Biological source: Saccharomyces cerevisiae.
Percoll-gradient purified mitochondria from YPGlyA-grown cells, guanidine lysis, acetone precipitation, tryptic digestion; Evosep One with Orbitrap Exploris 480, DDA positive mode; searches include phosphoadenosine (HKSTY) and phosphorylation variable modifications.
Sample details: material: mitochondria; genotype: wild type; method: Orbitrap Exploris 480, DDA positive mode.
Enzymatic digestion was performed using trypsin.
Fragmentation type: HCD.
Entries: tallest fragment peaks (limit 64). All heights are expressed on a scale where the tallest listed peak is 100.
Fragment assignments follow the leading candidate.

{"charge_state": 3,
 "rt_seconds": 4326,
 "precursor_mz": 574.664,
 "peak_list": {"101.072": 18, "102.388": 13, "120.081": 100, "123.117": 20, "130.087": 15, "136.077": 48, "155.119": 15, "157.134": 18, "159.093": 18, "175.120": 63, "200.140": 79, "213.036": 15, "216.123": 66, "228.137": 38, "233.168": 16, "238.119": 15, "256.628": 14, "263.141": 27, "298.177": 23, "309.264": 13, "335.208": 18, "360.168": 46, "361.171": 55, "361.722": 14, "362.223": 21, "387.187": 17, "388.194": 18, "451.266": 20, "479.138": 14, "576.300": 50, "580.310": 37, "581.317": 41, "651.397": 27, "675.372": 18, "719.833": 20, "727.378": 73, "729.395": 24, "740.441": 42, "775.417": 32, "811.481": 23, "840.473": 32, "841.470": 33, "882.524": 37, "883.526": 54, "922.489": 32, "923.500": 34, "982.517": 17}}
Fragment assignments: {"175.120": "y1 +R", "451.266": "y3 +LY", "580.310": "y4 +E", "727.378": "y5 +F", "840.473": "y6 +L", "982.517": "y8 +AA", "228.137": "b4^2", "335.208": "b6^2 +IT", "740.441": "b7 +A", "811.481": "b8 +A", "882.524": "b9 +A", "651.397": "b6-H2O", "361.722": "b7-H2O^2", "101.072": "Imm-Q", "120.081": "Imm-F", "136.077": "Imm-Y", "841.470": "y6 iso1"}
ID: RIQGITAAALFELYR
Assignment confidence: 99%
Also possible: -
Modified residues: none; Backbone bonds with an ion: 9 of 14; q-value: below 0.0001; Species: Saccharomyces cerevisiae; Neutral mass: 1720.970 Da; Order not fixed by the main ion series: R1-G4, I5-T6, L13-Y14